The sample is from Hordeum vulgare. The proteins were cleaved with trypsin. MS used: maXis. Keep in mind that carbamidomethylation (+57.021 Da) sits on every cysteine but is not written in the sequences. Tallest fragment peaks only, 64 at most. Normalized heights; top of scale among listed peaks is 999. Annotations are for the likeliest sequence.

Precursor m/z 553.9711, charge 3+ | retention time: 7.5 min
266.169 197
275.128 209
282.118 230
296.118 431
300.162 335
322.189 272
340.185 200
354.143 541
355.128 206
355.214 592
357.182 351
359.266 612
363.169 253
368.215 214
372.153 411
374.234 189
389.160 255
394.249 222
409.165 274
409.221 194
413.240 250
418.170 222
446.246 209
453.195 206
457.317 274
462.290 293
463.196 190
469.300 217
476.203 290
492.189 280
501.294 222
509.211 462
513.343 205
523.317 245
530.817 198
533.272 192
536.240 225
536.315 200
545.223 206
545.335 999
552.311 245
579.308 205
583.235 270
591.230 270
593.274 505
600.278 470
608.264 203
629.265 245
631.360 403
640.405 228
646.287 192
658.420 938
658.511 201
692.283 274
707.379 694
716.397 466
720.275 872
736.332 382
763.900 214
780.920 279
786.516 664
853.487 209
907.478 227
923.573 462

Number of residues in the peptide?
Length: 14 residues.

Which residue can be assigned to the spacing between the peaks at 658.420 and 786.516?
Here the gap is 128.096, a match for lysine (K) with its residue mass of 128.095.

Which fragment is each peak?
359.27 y3
545.34 y5
658.42 y6
786.52 y7
923.57 y8
462.29 y8^2
530.82 y9^2
716.40 y12^2
780.92 y13^2
357.18 b3
600.28 b5
640.41 y6-H2O
707.38 y12-H2O^2
583.24 b5-NH3
354.14 EQN-H2O internal
372.15 EQN internal
413.24 LGEL internal

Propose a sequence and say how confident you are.
1) VEQNEHHKLGELVK: 99%

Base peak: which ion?
The annotation at m/z 545.335 is y5, which stands for the last 5 residues (GELVK), charge 1+.

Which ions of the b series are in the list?
b3 and b5.

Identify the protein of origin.
Structural maintenance of chromosomes protein (LOC123445020, A0A287M5P6), residues 731 to 744 (shared; other genes: 1).